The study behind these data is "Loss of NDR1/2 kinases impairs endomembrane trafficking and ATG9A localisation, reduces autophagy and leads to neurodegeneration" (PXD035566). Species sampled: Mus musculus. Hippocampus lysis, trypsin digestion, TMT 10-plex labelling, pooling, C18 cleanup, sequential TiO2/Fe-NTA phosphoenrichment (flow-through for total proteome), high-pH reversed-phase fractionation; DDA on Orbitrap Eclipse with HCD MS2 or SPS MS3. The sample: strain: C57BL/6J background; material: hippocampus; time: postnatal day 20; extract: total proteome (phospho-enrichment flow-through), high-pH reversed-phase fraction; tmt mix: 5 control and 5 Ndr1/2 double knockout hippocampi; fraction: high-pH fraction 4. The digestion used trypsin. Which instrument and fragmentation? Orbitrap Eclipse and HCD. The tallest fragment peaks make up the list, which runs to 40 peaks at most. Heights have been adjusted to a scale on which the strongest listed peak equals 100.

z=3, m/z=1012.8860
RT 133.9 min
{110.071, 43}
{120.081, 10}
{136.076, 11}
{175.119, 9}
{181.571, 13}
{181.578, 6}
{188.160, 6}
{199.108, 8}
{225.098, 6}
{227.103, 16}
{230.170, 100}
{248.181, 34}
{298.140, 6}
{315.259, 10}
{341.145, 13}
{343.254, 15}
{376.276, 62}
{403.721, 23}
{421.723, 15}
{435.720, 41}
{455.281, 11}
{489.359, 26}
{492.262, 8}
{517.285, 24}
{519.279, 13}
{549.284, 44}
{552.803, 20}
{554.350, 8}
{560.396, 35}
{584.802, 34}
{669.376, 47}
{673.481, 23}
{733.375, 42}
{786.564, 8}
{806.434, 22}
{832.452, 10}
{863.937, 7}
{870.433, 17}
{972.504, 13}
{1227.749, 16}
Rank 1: [+229.1629]-M[+15.9949]AAVDHINAVLQEGDPENTLLALK[+229.1629] - firm, 99%
Modifications: a TMT 6/10/11-plex tag on the N-terminus, oxidation on M1 and a TMT 6/10/11-plex tag on K24
Chemical formula: C127[13C]8H224N32[15N]2O42S
Calculated monoisotopic mass: 3035.6367 Da
Bonds covered: 12 of 23
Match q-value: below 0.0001
Protein: Ras GTPase-activating-like protein IQGAP2 (Iqgap2, Q3UQ44)
Protein positions: 304-327
Species: Mus musculus
Stretches of unproven order: M1-A3, V4-D5, V10-D15, P16-T19
Fragment assignments: Imm-H 110.071, int(PE-CO) 199.108, int(PE) 227.103, tag ion 230.170, int(PEN) 341.145, y1 376.276, b6++ 435.720, b3-CH4SO 455.281, y2 489.359, b7++ 492.262, b3 519.279, b8++ 549.284, b4-CH4SO 554.350, y3 560.396, b9++ 584.802, b5-CH4SO 669.376, y4 673.481, b5 733.375, y5 786.564, b6-CH4SO 806.434, b6 870.433, y9 1227.749